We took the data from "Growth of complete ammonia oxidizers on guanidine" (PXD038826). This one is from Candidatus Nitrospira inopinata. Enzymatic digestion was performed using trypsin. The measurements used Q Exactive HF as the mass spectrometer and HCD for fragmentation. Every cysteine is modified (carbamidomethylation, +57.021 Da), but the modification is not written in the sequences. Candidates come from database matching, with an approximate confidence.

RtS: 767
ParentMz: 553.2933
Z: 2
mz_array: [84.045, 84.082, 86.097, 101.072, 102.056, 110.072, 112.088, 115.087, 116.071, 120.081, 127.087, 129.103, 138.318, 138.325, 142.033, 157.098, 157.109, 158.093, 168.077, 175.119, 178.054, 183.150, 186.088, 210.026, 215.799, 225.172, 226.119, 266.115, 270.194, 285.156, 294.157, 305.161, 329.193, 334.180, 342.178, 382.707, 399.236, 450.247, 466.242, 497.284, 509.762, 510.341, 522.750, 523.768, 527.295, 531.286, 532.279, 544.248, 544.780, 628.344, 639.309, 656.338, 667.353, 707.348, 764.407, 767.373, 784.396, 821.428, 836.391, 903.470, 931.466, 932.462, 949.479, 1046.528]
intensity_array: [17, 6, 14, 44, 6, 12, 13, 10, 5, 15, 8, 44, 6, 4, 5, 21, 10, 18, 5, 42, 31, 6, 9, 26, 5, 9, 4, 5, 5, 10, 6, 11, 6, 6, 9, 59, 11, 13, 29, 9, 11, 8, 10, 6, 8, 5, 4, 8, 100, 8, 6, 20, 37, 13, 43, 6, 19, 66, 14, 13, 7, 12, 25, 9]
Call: RLEQEQFR
Chance of being right: 99%
Alternatives: n/a
PTMs: none
Theoretical neutral mass: 1104.5676 Da
Error: +4.0 ppm
Share of listed intensity explained: 44%
Bond coverage: 7 of 7
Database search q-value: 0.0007
Observed mass: 1104.572 Da
Explained peaks:
175.119 y1
450.247 y3
707.348 y5
836.391 y6
949.479 y7
270.194 b2
399.236 b3
527.295 b4
656.338 b5
784.396 b6
931.466 b7
157.109 y1-H2O
158.093 y1-NH3
305.161 y2-NH3
639.309 b5-NH3
767.373 b6-NH3
628.344 a5
903.470 a7
544.780 precursor-NH3(2+)
84.045 E-H2O immonium
86.097 L/I immonium
101.072 Q immonium
102.056 E immonium
112.088 R-NH3 immonium
120.081 F immonium